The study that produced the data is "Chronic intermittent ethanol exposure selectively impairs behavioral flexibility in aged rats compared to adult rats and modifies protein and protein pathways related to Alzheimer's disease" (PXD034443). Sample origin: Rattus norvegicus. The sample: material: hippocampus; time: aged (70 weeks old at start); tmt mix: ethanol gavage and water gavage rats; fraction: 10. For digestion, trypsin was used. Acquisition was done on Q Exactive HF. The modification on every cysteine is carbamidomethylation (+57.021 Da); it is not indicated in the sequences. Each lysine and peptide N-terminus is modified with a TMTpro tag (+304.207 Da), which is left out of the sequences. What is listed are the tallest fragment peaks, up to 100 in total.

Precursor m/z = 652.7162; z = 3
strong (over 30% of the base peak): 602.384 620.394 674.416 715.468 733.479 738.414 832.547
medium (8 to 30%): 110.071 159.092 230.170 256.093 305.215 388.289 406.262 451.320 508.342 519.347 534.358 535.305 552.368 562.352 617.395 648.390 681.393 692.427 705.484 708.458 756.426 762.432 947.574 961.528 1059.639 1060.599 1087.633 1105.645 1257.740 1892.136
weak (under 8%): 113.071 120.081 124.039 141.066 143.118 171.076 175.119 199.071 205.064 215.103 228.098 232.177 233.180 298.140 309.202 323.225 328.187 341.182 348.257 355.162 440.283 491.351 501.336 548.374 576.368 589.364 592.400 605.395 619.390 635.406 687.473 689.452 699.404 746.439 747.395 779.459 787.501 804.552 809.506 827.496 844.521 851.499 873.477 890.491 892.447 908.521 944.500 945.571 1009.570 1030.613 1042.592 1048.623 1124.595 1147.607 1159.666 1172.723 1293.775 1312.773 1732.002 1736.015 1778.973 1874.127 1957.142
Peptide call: no reliable match
Observed mass: 1955.127 Da